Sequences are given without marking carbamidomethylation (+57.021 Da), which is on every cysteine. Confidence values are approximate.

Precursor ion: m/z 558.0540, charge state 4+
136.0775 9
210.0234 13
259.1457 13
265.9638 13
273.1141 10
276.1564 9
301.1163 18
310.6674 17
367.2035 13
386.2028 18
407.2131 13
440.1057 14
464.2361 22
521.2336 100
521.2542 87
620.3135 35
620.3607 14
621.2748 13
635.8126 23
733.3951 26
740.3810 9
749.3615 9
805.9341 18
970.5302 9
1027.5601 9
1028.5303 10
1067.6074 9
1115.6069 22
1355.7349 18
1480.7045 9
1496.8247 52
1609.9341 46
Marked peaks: {"407.2131": "y3", "464.2361": "y4", "521.2542": "y5", "620.3135": "y6", "310.6674": "y6^2", "733.3951": "y7", "367.2035": "y7^2", "301.1163": "b3", "1027.5601": "b9", "635.8126": "b11^2", "1496.8247": "b13", "259.1457": "y2-NH3", "740.3810": "b13-NH3^2", "273.1141": "a3"}
Possible sequences:
  DANIKKDEINEIILVGGMTR - 90%
Mods: none
Calculated monoisotopic mass: 2228.1835 Da
Precursor error: +1.5 ppm
Matched intensity: 50%
Cleavages seen: 8 of 19
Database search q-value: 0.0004
Stretches of unproven order: D1-N3, I4-I9, N10-E11, M18-R20

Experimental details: The protease used was trypsin.